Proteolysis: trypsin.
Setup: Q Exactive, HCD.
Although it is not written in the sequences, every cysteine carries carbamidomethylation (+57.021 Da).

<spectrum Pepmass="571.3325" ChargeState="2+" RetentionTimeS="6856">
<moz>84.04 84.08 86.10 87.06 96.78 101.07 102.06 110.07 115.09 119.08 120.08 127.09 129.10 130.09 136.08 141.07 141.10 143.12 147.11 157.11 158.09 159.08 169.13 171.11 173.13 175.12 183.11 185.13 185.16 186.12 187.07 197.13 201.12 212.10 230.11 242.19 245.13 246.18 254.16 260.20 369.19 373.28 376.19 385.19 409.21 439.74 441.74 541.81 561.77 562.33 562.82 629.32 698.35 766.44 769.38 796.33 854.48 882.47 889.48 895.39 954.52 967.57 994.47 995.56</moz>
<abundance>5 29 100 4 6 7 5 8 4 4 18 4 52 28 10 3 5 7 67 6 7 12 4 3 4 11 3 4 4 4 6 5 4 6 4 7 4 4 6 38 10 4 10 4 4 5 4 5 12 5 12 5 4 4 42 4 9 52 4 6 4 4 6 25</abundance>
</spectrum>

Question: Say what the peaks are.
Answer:
y1: 147.11
y2: 260.20
y3: 373.28
b2: 254.16
b3: 369.19
b6: 698.35
b7: 769.38
b7++: 385.19
b8: 882.47
b8++: 441.74
b9: 995.56
y1-H2O: 129.10
y1-NH3: 130.09
y2-H2O: 242.19
b7-H2O++: 376.19
a8: 854.48
precursor-H2O++: 562.33
precursor-NH3++: 562.82
internal-SA-H2O: 141.07
internal-SA: 159.08
internal-IS-CO: 173.13
internal-IS-H2O: 183.11
internal-AI: 185.13
internal-IS: 201.12
imm E-H2O: 84.04
imm K-NH3: 84.08
imm L/I: 86.10
imm E: 102.06

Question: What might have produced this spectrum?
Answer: RPDEISAILK
How sure: confident
Runners-up: none

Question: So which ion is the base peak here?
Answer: At m/z 86.10 the ion is imm L/I, which denotes the immonium ion of leucine or isoleucine.

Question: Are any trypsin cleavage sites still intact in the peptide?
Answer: Missed sites: 0.

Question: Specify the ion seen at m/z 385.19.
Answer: m/z 385.19 is due to b7++, that is, the first 7 residues (RPDEISA), charge 2+.

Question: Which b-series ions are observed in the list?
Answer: b2, b3, b6, b7, b8 and b9.